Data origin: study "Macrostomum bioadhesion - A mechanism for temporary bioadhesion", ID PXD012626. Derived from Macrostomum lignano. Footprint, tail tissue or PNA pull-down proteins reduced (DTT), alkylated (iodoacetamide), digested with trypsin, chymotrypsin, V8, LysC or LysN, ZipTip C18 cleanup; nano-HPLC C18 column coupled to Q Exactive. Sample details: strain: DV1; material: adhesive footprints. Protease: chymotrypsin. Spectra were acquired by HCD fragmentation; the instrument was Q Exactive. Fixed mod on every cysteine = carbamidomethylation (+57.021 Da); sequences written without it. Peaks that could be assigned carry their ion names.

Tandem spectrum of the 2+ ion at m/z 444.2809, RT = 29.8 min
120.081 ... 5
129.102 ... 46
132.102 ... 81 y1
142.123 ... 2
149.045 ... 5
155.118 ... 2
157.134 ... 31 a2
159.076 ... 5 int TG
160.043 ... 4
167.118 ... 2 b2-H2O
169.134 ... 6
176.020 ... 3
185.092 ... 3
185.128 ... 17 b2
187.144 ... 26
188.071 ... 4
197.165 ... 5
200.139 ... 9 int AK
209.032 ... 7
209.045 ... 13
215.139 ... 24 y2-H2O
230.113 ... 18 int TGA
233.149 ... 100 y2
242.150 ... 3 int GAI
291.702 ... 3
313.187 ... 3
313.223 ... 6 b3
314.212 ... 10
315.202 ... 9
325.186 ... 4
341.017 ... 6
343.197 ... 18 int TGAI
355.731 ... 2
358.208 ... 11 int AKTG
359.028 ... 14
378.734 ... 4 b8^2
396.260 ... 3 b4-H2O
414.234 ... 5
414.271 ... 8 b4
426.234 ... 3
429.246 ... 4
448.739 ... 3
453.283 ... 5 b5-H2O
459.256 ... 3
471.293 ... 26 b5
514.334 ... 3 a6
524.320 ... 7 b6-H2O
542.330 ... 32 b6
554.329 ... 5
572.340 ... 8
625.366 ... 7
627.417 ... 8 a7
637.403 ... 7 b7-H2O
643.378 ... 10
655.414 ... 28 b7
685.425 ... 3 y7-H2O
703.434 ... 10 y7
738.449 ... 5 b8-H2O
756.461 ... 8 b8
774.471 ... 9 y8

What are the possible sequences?
LAKTGAITL
Probability: 99%
Next best: nothing close